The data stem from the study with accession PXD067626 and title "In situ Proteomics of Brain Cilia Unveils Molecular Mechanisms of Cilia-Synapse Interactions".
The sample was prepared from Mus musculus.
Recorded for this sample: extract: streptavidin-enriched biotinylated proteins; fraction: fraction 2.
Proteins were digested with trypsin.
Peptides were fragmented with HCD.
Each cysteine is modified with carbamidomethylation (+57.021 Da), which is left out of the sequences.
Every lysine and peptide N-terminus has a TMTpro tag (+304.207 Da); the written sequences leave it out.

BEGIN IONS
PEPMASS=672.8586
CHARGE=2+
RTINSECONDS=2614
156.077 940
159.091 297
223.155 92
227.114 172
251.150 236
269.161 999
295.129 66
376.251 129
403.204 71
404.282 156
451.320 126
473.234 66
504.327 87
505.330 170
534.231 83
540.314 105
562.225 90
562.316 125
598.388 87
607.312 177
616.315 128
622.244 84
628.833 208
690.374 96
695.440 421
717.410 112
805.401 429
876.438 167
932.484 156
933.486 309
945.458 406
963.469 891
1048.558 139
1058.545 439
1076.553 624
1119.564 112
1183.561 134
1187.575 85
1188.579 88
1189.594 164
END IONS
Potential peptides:
* AGEQDASIHL, 99%
Mods: only the fixed ones
Molecular formula: C51[13C]7H94N14[15N]2O20
Calculated mass: 1343.7006 Da
Precursor mass error: +1.5 ppm
Cleavages seen: 8 of 9
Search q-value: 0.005
Organism: Mus musculus
Neutral mass: 1343.703 Da
Termini: one end was not made by the enzyme
Peaks accounted for:
269.161 y2
540.314 y5
376.251 b1
562.316 b3
690.374 b4
805.401 b5
876.438 b6
963.469 b7
1076.553 b8
607.312 b9++
251.150 y2-H2O
945.458 b7-H2O
1058.545 b8-H2O
1048.558 a8